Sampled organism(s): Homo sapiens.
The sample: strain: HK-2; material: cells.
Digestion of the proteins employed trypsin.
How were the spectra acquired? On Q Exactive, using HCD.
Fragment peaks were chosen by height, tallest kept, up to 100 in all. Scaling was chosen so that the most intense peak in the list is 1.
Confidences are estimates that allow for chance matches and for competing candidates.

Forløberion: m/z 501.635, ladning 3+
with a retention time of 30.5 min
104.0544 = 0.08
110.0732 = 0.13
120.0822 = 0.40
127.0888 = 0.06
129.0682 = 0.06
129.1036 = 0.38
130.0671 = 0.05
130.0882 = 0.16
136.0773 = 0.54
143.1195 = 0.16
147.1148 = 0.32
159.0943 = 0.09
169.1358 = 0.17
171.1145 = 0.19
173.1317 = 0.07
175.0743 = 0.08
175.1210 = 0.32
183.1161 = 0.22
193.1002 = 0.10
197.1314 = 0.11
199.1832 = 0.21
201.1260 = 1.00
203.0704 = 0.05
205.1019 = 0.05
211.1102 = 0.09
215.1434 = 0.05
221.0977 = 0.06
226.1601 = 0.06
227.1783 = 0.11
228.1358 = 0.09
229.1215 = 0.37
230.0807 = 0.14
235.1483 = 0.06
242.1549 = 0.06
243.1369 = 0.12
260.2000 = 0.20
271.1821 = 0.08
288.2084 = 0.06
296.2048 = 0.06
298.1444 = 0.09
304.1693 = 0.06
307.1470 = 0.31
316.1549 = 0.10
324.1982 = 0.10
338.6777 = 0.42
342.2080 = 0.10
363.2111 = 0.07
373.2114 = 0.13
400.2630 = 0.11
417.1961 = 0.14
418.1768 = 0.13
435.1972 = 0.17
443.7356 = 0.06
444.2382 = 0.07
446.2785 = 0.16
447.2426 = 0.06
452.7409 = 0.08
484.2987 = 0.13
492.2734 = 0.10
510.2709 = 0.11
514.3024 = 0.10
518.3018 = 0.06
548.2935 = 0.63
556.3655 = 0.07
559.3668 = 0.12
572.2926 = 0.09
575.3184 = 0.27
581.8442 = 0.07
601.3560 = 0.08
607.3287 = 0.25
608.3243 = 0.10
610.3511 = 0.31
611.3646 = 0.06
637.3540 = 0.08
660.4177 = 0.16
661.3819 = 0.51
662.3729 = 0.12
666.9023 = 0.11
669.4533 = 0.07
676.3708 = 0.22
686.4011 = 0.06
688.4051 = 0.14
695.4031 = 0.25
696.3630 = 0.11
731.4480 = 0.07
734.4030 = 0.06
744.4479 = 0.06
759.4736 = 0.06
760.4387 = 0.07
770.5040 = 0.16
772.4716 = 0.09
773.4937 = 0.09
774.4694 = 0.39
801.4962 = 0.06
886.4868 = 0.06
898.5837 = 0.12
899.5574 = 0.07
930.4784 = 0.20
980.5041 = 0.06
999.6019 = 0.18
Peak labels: y1 (147.11); y4 (400.26); y5 (556.37); y6 (669.45); y7 (770.50); y9 (999.60); y10(2+) (581.84); y11(2+) (610.35); y12(2+) (666.90); y13(2+) (695.40); b2 (171.11); y1-18 (129.10); y1-17 (130.09); y11-18(2+) (601.36); y13-18(2+) (686.40); a2 (143.12); imm. Y (136.08)
Proposed peptides:
  IGLGYTQTLRPGVK - 99%
Modifications: none | Monoisotopic mass: 1501.8617 Da | Intensity explained: 21% | Bond coverage: 10 of 13 | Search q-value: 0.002